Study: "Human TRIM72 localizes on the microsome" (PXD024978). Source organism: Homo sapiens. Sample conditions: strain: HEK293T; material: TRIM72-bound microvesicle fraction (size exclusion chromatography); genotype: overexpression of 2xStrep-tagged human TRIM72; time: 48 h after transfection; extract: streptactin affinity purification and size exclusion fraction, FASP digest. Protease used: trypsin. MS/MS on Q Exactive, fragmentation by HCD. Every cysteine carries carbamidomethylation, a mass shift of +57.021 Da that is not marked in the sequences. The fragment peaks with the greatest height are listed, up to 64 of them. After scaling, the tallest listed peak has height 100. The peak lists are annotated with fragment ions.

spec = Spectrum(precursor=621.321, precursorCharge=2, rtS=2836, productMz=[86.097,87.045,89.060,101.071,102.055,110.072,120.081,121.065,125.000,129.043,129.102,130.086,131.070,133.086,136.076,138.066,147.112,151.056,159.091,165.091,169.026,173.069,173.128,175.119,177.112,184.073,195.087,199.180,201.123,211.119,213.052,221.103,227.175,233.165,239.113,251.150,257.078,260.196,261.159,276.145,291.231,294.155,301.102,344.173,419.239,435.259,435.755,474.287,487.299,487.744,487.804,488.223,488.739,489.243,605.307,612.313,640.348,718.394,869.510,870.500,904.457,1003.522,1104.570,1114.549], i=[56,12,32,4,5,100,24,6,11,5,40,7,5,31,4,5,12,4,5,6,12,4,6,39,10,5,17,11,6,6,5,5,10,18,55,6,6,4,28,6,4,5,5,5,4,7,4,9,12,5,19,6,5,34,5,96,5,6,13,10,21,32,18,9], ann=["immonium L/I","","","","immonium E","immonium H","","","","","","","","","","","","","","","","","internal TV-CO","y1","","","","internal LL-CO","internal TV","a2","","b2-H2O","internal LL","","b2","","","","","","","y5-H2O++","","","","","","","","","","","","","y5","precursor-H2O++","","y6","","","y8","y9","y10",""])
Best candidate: HTVGELLMADR
ID confidence: confident, 99%
Alternatives: nothing close
PTMs: none
Bond coverage: 6 of 10
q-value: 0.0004
Protein: Sodium-dependent multivitamin transporter (SLC5A6, Q9Y289)
Protein's organism: Homo sapiens
Precursor neutral mass: 1240.627 Da